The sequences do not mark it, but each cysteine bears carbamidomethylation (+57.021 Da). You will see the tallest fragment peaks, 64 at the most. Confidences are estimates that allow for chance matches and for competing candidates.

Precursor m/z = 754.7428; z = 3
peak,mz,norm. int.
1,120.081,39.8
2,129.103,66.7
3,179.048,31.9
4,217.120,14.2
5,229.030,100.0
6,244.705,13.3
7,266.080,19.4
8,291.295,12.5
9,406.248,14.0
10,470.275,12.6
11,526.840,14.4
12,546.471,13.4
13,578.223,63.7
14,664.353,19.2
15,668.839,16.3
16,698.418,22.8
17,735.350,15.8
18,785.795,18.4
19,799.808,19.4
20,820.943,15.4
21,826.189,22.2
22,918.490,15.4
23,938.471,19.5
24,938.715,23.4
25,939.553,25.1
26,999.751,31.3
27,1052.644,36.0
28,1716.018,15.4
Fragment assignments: {"y1": 179.048, "y2": 266.080, "y5": 578.223, "b7": 698.418, "b9": 939.553, "b10": 1052.644, "imm(F)": 120.081}
Putative peptide: KIQASGILQLFASLLTPQSSC [90%]
Mods: only the fixed ones
Formula: C100H168N26O31S
Calculated monoisotopic mass: 2261.2090 Da
Backbone bonds with an ion: 6 of 20
Source protein: Rap1 GTPase-GDP dissociation stimulator 1 (RAP1GDS1, P52306)
Measured neutral mass: 2261.207 Da

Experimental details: This one is from Homo sapiens. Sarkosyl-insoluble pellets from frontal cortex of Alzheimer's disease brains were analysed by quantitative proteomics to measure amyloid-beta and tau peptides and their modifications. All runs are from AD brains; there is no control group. Conditions of this sample: material: frontal cortex; clinical group: Alzheimer's disease. The protein sample was treated with Lys-N for digestion. Acquisition details: instrument Orbitrap Eclipse, fragmentation HCD.